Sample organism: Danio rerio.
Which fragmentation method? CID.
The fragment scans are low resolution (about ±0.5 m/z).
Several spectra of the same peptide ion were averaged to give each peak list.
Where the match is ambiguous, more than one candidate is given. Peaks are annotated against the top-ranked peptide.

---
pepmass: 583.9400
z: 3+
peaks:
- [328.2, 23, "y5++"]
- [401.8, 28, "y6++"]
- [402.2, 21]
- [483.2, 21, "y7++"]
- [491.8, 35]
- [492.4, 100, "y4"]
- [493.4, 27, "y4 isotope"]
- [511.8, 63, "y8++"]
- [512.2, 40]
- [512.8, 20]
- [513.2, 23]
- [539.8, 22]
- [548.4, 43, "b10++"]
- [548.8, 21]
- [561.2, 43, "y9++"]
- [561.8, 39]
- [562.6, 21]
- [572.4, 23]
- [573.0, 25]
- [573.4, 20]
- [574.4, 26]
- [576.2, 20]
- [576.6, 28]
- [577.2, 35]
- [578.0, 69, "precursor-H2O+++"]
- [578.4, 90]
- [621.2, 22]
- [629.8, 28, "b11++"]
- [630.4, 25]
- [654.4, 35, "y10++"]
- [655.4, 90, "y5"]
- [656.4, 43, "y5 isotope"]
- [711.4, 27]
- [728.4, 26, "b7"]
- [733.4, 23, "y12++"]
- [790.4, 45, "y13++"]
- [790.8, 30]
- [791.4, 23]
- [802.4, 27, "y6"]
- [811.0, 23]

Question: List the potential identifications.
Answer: AVNGTWVGYM(ox)YPGYR
Match confidence: firm
Close rivals: none in contention

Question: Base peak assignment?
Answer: That peak, m/z 492.4, is y4: the last 4 residues (PGYR), charge 1+.

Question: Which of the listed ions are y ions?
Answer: y4, y5, y6, y7, y8, y9, y10, y12 and y13.